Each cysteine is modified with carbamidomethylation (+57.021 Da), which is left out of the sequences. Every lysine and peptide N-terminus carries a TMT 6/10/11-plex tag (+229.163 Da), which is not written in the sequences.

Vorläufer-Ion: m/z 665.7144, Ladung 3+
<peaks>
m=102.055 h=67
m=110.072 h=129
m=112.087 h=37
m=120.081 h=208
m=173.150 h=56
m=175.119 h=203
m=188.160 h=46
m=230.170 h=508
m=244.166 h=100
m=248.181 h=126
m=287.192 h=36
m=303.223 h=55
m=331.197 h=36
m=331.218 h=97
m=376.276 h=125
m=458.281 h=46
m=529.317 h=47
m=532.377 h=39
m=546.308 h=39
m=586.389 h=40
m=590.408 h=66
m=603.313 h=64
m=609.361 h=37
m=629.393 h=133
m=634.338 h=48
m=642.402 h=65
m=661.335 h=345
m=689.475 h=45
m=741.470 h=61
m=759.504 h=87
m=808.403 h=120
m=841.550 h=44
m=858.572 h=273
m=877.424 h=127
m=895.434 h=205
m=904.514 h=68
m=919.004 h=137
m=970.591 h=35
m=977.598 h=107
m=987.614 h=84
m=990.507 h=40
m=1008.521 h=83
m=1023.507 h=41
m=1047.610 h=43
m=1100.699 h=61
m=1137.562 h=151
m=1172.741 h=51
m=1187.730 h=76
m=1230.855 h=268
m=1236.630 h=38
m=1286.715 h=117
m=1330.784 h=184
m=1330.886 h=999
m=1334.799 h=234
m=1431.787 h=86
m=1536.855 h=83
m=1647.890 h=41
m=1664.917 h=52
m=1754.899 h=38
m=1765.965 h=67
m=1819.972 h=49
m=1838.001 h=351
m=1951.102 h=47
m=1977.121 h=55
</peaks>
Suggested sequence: TQSDFSLEVLNKR 99%
Modified residues: only the fixed ones
Chemical formula: C82[13C]8H149N21[15N]2O27
Calculated mass: 1994.1202 Da
Bonds covered: 11 of 12
Taxon: Staphylococcus aureus
Measured neutral mass: 1994.121 Da
Stretches of unproven order: L10-N11
Peak labels: 175.119 (y1), 532.377 (y2), 759.504 (y4), 858.572 (y5), 987.614 (y6), 1100.699 (y7), 1187.730 (y8), 1334.799 (y9), 1536.855 (y11), 1664.917 (y12), 331.218 (b1), 546.308 (b3), 661.335 (b4), 808.403 (b5), 895.434 (b6), 1008.521 (b7), 1137.562 (b8), 1236.630 (b9), 629.393 (y3-NH3), 841.550 (y5-NH3), 970.591 (y6-NH3), 1647.890 (y12-NH3), 877.424 (b6-H2O), 990.507 (b7-H2O), 303.223 (a1), 102.055 (immonium E), 112.087 (immonium R-NH3), 120.081 (immonium F), 230.170 (whole tag)

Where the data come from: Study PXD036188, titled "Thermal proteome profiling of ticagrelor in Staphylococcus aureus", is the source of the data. Sampled organism(s): Staphylococcus aureus. The sample: tmt mix: ticagrelor doses and temperatures (2D thermal proteome profiling). Protein cleavage by trypsin. The mass spectrometer was Q Exactive.